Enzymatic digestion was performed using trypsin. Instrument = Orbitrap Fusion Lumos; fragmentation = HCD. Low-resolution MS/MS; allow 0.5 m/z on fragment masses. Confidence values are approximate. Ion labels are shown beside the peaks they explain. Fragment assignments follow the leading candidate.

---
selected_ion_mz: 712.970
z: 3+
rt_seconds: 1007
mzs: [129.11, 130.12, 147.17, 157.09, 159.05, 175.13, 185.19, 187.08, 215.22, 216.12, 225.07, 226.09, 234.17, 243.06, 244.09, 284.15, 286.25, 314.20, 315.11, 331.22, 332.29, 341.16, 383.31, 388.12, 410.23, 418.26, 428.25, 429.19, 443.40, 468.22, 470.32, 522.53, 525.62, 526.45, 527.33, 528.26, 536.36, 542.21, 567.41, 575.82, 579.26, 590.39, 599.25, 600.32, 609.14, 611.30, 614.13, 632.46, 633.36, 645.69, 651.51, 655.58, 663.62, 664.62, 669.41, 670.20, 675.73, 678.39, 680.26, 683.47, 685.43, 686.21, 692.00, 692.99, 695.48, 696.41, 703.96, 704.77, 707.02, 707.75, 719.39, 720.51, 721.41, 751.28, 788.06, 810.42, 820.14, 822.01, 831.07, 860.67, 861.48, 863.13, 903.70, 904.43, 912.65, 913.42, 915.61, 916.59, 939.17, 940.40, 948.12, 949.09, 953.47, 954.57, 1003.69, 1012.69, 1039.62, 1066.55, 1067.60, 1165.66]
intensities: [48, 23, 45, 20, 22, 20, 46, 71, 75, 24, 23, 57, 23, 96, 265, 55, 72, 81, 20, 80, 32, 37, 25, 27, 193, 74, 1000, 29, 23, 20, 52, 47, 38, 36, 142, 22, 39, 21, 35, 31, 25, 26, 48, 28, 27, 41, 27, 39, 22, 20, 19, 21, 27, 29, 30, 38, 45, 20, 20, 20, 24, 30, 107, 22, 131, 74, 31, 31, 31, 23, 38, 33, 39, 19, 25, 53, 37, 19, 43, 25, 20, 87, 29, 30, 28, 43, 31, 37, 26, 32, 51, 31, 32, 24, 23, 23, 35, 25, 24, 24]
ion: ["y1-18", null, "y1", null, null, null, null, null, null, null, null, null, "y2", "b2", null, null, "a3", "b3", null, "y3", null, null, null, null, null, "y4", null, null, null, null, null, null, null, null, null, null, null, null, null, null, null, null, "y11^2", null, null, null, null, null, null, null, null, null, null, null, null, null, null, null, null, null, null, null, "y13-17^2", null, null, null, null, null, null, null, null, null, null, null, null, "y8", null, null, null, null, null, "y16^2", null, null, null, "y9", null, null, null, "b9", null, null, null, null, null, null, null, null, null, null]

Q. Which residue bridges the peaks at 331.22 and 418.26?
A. The gap comes to 87.04. The residue that fits is serine (S), residue mass 87.03.

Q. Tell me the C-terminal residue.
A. K, that is, lysine.

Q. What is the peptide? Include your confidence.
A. LEAVSHTSDM(+15.99)HCGYGDSPSK [0.99]

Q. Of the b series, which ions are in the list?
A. b2, b3 and b9.

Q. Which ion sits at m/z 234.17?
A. The peak at m/z 234.17 is y2: the last 2 residues (SK), charge 1+.